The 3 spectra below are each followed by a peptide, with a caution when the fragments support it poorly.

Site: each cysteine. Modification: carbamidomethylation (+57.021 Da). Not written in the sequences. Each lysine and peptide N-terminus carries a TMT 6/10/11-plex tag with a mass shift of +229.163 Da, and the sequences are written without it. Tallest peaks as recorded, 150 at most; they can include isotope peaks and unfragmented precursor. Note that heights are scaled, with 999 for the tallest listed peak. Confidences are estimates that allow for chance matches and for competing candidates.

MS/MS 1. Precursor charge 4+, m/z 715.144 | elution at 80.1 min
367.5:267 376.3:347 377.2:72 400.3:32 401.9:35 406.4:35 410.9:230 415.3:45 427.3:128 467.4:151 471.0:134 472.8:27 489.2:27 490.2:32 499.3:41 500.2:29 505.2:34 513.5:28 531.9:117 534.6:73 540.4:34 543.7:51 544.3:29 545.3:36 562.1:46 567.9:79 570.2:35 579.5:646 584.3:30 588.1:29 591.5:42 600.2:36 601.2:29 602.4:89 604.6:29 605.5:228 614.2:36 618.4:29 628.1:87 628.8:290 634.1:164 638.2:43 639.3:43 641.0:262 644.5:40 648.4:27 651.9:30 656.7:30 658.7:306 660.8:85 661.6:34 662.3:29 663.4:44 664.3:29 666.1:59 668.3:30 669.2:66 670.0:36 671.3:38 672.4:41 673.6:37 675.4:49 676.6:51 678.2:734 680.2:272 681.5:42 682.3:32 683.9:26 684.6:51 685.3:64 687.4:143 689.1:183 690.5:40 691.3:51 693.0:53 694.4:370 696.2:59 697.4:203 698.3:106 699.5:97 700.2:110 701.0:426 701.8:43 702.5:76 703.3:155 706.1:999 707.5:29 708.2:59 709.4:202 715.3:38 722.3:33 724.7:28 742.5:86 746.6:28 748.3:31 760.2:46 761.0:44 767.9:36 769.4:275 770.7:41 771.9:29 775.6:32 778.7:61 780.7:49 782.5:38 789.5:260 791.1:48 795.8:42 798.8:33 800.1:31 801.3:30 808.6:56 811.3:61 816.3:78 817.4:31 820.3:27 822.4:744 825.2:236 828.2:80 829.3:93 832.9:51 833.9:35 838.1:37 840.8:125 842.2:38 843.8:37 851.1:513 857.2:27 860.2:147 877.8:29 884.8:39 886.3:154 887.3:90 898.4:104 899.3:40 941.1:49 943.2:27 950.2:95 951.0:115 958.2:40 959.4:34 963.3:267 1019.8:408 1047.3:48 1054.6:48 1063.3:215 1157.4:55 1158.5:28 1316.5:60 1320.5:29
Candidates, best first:
1. GIVDQSQQ[+0.9840]AYQEAFEISKK	toss-up
2. GIVDQSQ[+0.9840]QAYQEAFEISKK	toss-up
Positional isomers that this scan does not fully resolve.
Peak labels (top candidate):
| m/z | ion |
|---|---|
| 706.1 | y14+++ |
| 579.5 | b9++ |
| 851.1 | y10++ |
| 1019.8 | b16++ |
| 376.3 | y1 |
| 769.4 | y9++ |
| 367.5 | y2++ |
| 963.3 | b15++ |
| 641.0 | y7++ |
| 789.5 | b12++ |
| 825.2 | b13++ |
| 410.9 | y3++ |
| 605.5 | y6++ |
| 1063.3 | b17++ |
| 467.4 | y4++ |
| 531.9 | y5++ |
| 951.0 | y12++ |
| 898.4 | b14++ |
| 829.3 | b6 |
| 742.5 | b5 |
| 660.8 | b10++ |
| 377.2 | y1 13C |
| 499.3 | b3 |
| 400.3 | b2 |

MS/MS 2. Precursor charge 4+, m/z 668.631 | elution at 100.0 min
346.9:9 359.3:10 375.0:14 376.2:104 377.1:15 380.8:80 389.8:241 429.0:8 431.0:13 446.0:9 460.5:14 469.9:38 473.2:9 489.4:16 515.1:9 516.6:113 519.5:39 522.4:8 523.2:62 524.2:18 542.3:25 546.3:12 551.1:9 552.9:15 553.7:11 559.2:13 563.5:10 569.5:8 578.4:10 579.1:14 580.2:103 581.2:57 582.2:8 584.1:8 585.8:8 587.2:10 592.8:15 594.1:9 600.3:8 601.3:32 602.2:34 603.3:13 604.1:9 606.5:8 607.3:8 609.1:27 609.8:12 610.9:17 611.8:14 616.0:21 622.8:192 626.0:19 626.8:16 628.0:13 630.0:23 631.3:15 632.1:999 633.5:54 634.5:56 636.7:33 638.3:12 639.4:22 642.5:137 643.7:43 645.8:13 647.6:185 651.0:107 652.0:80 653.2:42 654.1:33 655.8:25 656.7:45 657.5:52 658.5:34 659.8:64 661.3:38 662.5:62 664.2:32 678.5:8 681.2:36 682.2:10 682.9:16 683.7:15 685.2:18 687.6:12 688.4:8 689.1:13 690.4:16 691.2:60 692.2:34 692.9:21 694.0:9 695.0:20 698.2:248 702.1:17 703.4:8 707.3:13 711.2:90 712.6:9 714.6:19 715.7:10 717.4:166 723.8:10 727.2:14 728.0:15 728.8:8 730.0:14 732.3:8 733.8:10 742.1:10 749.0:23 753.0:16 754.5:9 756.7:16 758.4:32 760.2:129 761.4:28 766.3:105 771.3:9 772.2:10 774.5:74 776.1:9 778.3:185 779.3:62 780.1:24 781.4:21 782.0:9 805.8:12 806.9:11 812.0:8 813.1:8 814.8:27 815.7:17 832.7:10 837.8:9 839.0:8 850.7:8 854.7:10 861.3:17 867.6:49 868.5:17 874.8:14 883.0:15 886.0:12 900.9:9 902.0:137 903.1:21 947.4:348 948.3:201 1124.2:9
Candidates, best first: no peptide assigned

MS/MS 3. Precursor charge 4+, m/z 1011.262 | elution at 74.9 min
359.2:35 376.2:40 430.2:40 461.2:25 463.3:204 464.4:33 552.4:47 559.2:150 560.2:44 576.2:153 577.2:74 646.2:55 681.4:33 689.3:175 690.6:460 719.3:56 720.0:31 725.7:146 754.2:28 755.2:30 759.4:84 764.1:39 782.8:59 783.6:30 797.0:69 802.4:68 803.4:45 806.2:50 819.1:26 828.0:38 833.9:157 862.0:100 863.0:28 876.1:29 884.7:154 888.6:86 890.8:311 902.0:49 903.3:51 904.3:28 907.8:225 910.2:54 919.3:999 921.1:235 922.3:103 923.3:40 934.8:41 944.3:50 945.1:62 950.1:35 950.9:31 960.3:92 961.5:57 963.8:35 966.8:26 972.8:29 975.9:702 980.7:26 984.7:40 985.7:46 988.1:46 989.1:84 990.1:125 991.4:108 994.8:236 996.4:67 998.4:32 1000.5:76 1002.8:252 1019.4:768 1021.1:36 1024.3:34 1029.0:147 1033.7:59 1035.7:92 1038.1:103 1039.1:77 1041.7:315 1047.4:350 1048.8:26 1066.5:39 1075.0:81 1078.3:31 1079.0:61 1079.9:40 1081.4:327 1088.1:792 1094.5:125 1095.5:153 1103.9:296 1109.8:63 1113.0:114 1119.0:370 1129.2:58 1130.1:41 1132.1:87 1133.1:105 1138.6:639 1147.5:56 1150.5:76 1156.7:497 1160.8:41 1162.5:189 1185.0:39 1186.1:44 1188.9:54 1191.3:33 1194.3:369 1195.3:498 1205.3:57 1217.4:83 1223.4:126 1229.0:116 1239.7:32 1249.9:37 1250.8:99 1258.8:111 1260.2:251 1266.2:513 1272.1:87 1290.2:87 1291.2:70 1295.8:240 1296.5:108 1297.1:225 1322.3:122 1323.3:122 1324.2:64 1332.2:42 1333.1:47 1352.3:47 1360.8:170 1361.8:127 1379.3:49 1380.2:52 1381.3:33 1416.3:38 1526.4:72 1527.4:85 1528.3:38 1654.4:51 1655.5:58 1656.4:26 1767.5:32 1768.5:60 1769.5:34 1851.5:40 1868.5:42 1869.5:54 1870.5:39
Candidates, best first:
1. EAESCDCLQ[+0.9840]GFQLTHSLGGGTGSGMGTLLISKIR picked at isotope +2	long shot
2. EAESCDCLQGFQ[+0.9840]LTHSLGGGTGSGMGTLLISKIR picked at isotope +2	long shot
Peak labels (top candidate):
| m/z | ion |
|---|---|
| 690.6 | b10++ |
| 1194.3 | b8 |
| 1047.4 | b16++ |
| 1081.4 | b7 |
| 1103.9 | b17++ |
| 921.1 | b6 |
| 1360.8 | y10 |
| 1095.5 | b17-NH3++ or b17-H2O++ |
| 559.2 | b3 |
| 1361.8 | y10 13C |
| 1323.3 | b9 |
| 922.3 | b6 13C |
| 1132.1 | y30+++ or b18++ |
| 1527.4 | b11 |
| 1324.2 | b9 13C |
| 1768.5 | b13 |
| 1655.5 | b12 |
| 646.2 | b4 |
| 1869.5 | b14 |
| 806.2 | b5 |
| 560.2 | b3 13C |
| 430.2 | b2 |
| 1870.5 | b14 13C |
| 1528.3 | b11 13C |
| 1769.5 | b13 13C |
| 1656.4 | b12 13C |

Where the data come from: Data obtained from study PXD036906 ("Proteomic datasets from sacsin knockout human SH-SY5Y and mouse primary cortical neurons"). Source species: Mus musculus. The protein sample was treated with trypsin for digestion. MS2 fragmentation method: CID. Expect fragment mass errors of up to 0.5 m/z.